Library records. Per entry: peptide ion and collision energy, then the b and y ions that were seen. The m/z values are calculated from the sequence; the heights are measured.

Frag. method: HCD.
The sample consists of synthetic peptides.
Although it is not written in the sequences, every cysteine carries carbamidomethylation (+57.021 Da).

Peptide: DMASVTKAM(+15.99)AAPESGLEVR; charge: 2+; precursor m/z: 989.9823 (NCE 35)
175.12 33 y1
247.07 51 b2
274.19 37 y2
318.11 48 b3
403.23 4 y3
405.14 40 b4
476.22 3 b9²⁺
504.21 6 b5
516.31 3 y4
573.34 9 y5
605.26 12 b6
660.37 26 y6
687.86 15 y13²⁺
738.38 8 y14²⁺
787.91 2 y15²⁺
789.41 4 y7
804.39 26 b8
831.43 3 y16²⁺
886.46 100 y8
932.47 3 y18²⁺
951.43 5 b9
957.50 43 y9
1022.46 4 b10
1028.54 42 y10
1093.50 3 b11
1175.57 11 y11
1246.61 18 y12
1374.70 4 y13
1475.75 4 y14

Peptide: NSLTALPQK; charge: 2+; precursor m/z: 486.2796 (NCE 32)
147.11 13 y1
202.08 28 b2
275.17 4 y2
315.17 17 b3
372.22 100 y3
416.21 3 b4
485.31 17 y4
556.35 19 y5
657.39 60 y6
770.48 27 y7
857.51 5 y8

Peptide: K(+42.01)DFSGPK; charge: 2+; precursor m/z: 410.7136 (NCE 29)
147.11 5 y1
244.17 21 y2
286.14 18 b2
301.19 23 y3
388.22 22 y4
433.21 6 b3
535.29 53 y5
577.26 3 b5
650.31 100 y6

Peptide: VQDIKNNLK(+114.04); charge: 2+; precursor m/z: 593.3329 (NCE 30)
228.13 43 b2
261.16 98 y1
343.16 34 b3
374.24 12 y2
456.25 11 b4
488.28 11 y3
543.80 10 y8²⁺
698.38 10 b6
730.42 31 y5
812.43 13 b7
843.50 25 y6
925.51 26 b8
958.53 100 y7

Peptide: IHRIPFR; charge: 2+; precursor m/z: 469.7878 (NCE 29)
175.12 100 y1
251.15 39 b2
344.72 19 y5²⁺
407.25 24 b3
413.25 40 y6²⁺
419.24 29 y3
520.34 17 b4
532.32 38 y4
688.43 6 y5
764.46 43 b6

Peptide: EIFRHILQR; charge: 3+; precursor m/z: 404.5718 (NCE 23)
175.12 5 y1
243.13 5 b2
265.18 9 y4²⁺
303.18 15 y2
342.18 6 b5²⁺
411.76 9 y6²⁺
416.26 61 y3
455.27 2 b7²⁺
485.29 100 y7²⁺
529.35 18 y4
541.83 15 y8²⁺
546.30 2 b4
683.36 26 b5

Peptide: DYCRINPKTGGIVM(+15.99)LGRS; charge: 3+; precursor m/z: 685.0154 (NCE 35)
106.05 2 y1
262.15 2 y2
279.10 11 b2
298.12 3 b4²⁺
319.17 13 y3
339.68 6 y6²⁺
354.66 2 b5²⁺
411.68 15 b6²⁺
432.26 18 y4
439.13 4 b3
460.21 4 b7²⁺
503.77 1 y10²⁺
524.26 3 b8²⁺
567.82 3 y11²⁺
574.78 31 b9²⁺
579.29 17 y5
595.23 29 b4
603.29 7 b10²⁺
616.34 9 y12²⁺
631.80 2 b11²⁺
673.37 2 y13²⁺
678.36 25 y6
688.34 3 b12²⁺
708.31 21 b5
737.88 1 b13²⁺
791.44 3 y7
822.36 100 b6
848.47 8 y8
887.97 2 y16²⁺
905.49 27 y9
1006.53 33 y10
1047.50 13 b8
1134.63 1 y11

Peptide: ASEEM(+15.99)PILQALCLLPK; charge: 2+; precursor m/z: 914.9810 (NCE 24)
147.11 1 y1
159.08 1 b2
244.17 50 y2
288.12 2 b3
357.25 14 y3
417.16 13 b4
470.33 4 y4
564.20 43 b5
630.36 14 y5
633.39 12 y11²⁺
661.25 2 b6
706.90 20 y12²⁺
743.45 10 y6
771.43 6 y13²⁺
774.33 11 b7
814.49 19 y7
835.95 3 y14²⁺
887.42 12 b8
942.54 23 y8
1015.48 7 b9
1055.63 27 y9
1086.51 5 b10
1168.71 3 y10
1199.60 6 b11
1265.77 100 y11
1359.63 2 b12
1412.80 9 y12
1472.71 6 b13
1585.80 13 b14

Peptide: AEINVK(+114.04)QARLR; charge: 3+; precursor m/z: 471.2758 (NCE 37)
175.12 21 y1
201.09 32 b2
288.20 5 y2
322.20 7 y5²⁺
443.27 21 y6²⁺
492.81 32 y7²⁺
515.34 2 y4
549.83 100 y8²⁺
606.37 92 y9²⁺
643.40 2 y5
670.89 20 y10²⁺
885.54 6 y6